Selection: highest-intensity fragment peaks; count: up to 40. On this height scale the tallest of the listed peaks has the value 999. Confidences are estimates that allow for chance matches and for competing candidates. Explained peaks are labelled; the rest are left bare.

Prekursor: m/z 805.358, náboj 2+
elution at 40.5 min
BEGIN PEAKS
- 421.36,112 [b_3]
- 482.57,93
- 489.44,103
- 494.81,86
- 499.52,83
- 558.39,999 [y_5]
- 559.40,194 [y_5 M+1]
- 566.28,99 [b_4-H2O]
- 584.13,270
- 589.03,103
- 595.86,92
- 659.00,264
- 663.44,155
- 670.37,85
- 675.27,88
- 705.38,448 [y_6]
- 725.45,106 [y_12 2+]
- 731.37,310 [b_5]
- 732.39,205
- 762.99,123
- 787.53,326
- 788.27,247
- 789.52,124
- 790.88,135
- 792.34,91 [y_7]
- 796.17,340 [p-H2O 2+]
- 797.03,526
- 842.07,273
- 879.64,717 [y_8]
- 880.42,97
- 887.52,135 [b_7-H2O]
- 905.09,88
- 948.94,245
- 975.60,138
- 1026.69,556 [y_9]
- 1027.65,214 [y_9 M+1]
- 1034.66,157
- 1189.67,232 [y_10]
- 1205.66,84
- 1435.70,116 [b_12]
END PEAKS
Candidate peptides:
1. C[+57.0215]PYYFSSFPAQSR 99%
Modifications: carbamidomethylation on C1 | Elemental formula: C74H100N18O21S | Calculated monoisotopic mass: 1608.7031 Da | Matched intensity: 53% | Cleavages seen: 8 of 12 | Precursor neutral mass: 1608.701 Da | Specificity: one end was not made by the enzyme

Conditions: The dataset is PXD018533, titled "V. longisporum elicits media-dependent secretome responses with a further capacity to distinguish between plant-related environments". This sample is of Verticillium longisporum origin. The sample: strain: Vl43; material: culture supernatant (exoproteome); medium: simulated xylem medium; time: 4 days in test medium after 4 days pre-culture. The proteins underwent trypsin digestion. MS/MS on LTQ Orbitrap Velos, fragmentation by CID. Fragment m/z values are accurate only to about 0.5.